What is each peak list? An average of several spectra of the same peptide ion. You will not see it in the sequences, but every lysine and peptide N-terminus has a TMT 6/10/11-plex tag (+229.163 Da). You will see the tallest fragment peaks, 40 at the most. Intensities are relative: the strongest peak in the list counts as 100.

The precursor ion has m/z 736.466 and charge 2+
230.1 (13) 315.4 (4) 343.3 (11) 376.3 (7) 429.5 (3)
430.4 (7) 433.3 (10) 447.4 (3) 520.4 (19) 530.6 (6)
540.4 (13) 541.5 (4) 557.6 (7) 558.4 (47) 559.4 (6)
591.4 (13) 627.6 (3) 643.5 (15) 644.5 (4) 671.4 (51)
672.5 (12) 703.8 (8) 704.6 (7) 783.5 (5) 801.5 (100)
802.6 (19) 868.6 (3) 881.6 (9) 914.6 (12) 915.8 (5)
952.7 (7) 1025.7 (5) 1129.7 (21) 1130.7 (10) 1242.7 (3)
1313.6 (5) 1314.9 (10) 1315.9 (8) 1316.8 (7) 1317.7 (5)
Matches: {"ISQLPLASGK": "99%"}
Elemental formula: C61[13C]8H120N14[15N]2O18 | Intensity explained: 79% | Cleavages seen: 8 of 9 | Residues whose order the peaks leave open: P5-L6
Ion assignments:
230.1 (13)(n/a) 315.4 (4)(n/a) 343.3 (11)(b1) 376.3 (7)(y1) 429.5 (3)(n/a)
430.4 (7)(b2) 433.3 (10)(y2) 447.4 (3)(n/a) 520.4 (19)(y3) 530.6 (6)(n/a)
540.4 (13)(b3-H2O) 541.5 (4)(n/a) 557.6 (7)(n/a) 558.4 (47)(b3) 559.4 (6)(b3 13C)
591.4 (13)(y4) 627.6 (3)(n/a) 643.5 (15)(a4) 644.5 (4)(n/a) 671.4 (51)(b4)
672.5 (12)(b4 13C) 703.8 (8)(n/a) 704.6 (7)(n/a) 783.5 (5)(y6-H2O) 801.5 (100)(y6)
802.6 (19)(y6 13C) 868.6 (3)(n/a) 881.6 (9)(b6) 914.6 (12)(y7) 915.8 (5)(n/a)
952.7 (7)(b7) 1025.7 (5)(y8-NH3) 1129.7 (21)(y9) 1130.7 (10)(y9 13C) 1242.7 (3)(n/a)
1313.6 (5)(n/a) 1314.9 (10)(n/a) 1315.9 (8)(n/a) 1316.8 (7)(n/a) 1317.7 (5)(n/a)

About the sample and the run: Sampled organism(s): Zea mays. Dissociation method: CID. Fragment m/z values are accurate only to about 0.5.